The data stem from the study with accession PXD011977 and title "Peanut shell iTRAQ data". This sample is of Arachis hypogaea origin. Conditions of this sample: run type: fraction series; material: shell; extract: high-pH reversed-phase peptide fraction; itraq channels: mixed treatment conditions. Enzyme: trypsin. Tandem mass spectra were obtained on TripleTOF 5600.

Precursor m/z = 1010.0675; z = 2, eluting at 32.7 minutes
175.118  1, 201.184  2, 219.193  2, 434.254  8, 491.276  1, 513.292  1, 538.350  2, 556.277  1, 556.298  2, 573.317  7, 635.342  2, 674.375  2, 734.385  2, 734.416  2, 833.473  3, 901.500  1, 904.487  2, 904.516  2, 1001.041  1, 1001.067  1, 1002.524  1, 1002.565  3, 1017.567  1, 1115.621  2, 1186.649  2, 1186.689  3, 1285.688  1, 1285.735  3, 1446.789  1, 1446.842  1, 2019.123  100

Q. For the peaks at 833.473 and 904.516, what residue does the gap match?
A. The residue mass of alanine (A) is 71.037, which matches the gap of 71.043.

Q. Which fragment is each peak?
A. 175.118 [y(1)] | 573.317 [y(5)] | 674.375 [y(6)] | 901.500 [y(9)] | 1002.524 [y(10)] | 1115.621 [y(11)] | 1186.649 [y(12)] | 1285.735 [y(13)] | 434.254 [b(1)] | 491.276 [b(2)] | 635.342 [b(4)] | 734.385 [b(5)] | 833.473 [b(6)] | 904.516 [b(7)] | 1446.789 [b(13)] | 556.298 [y(5)-NH3] | 1001.067 [precursor-H2O 2+] | 2019.123 [precursor]

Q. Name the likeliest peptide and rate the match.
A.
1. (itraq8)-EGGSVVALTGAVTPPGFR	99%